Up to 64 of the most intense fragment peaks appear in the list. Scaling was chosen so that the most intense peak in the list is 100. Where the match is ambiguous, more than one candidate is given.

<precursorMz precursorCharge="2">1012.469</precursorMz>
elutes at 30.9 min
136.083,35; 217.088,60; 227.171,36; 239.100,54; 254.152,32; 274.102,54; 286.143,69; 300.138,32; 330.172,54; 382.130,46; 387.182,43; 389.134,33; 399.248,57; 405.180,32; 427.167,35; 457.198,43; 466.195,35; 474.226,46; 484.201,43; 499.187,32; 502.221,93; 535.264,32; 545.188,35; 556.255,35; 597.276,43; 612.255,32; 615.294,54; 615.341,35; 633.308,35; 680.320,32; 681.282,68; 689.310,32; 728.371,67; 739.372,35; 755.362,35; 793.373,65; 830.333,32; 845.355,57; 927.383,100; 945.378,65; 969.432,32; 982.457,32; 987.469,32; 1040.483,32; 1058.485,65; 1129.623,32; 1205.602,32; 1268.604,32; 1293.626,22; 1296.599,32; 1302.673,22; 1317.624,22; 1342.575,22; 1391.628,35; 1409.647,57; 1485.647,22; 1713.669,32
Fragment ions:
502.22  b5
286.14  b3
728.37  b7
1409.65  y12
615.29  b6
239.10  y2
274.10  internal GDT
382.13  internal EHD
597.28  b6-H2O
387.18  b4
484.20  b5-H2O
1391.63  y12-H2O
1296.60  y11
1293.63  b12
Hits:
* LGDTDLIAEVEHDYTIYG, probability 0.80
* none of these, probability 0.20
Observed mass: 2022.923 Da

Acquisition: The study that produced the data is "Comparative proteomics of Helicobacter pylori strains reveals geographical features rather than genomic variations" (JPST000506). The study profiles the whole proteomes of 7 Helicobacter pylori strains by LC-MS/MS. It searches the data against a non-redundant tryptic peptide database built from 52 sequenced H. pylori genomes, so that strains without a sequenced genome can also be analysed. Strains are clustered by proteome profile and compared with genome-based clustering, and phosphorylation sites are identified. Sample details: organism: Helicobacter pylori. Digest: trypsin.